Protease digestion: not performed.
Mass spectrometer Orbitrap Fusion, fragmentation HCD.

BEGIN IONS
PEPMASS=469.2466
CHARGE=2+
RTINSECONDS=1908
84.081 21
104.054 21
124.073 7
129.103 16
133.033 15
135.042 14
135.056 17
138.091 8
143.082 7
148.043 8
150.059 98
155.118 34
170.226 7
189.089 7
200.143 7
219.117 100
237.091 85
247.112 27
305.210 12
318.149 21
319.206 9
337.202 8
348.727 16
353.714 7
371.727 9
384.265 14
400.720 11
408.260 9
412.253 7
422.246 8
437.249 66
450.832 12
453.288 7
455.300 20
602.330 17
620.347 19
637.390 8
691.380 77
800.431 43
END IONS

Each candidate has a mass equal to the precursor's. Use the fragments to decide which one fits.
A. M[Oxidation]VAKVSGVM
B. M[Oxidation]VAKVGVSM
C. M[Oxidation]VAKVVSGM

B; M[Oxidation]VAKVGVSM.

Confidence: firm, 99%
Annotated peaks: immonium K-NH3 (84.08) | immonium M (104.05) | y1 (150.06) | a2 (219.12) | y2 (237.09) | b2 (247.11) | b3 (318.15) | internal KVGV (384.27) | prec-CH4SO++ (437.25) | b6 (602.33) | y6 (620.35) | y7 (691.38)